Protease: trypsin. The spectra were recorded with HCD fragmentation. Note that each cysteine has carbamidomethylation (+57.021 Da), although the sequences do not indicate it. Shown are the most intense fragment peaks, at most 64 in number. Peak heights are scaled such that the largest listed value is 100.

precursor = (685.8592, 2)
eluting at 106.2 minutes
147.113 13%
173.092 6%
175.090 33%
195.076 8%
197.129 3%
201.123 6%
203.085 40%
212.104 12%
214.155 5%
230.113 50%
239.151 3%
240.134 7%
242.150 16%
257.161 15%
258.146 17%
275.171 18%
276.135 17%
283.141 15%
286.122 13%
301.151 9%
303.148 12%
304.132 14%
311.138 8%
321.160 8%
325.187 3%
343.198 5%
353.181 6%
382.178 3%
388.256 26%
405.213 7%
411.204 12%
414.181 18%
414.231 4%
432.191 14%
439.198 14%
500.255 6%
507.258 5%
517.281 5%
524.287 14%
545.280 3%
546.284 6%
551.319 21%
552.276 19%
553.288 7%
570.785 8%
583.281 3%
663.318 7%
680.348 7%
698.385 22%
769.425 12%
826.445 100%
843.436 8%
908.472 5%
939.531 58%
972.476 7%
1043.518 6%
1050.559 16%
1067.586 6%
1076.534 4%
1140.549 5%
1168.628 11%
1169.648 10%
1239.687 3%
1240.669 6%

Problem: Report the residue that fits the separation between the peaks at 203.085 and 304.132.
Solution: With a residue mass of 101.048, threonine (T) matches the gap of 101.047.

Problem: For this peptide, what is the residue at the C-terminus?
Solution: Lysine (K)

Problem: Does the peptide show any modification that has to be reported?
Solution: No, there is none to report.

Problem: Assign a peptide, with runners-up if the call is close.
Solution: MATQIGAFYLQK, probability 99%

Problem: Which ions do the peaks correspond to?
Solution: y1 (147.113), y2 (275.171), y3 (388.256), y4 (551.319), y5 (698.385), y6 (769.425), y7 (826.445), y8 (939.531), y9 (1067.586), y10 (1168.628), b2 (203.085), b3 (304.132), b4 (432.191), b5 (545.280), y2-H2O (257.161), y2-NH3 (258.146), y7-NH3^2 (405.213), y9-NH3 (1050.559), b3-H2O (286.122), b4-H2O (414.181), a2 (175.090), a3 (276.135), a5 (517.281), internal AT (173.092), internal TQ-H2O (212.104), internal QI-CO (214.155), internal TQ (230.113), internal QI (242.150), internal ATQ-H2O (283.141), internal ATQ (301.151), internal FY (311.138), internal TQI-H2O (325.187), internal TQI (343.198), internal AFY (382.178), internal ATQI (414.231), internal GAFY (439.198)

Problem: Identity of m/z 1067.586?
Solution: That peak, m/z 1067.586, is y9: the last 9 residues (QIGAFYLQK), charge 1+.

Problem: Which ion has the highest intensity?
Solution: You are looking at y7 at m/z 826.445, which corresponds to the last 7 residues (GAFYLQK), charge 1+.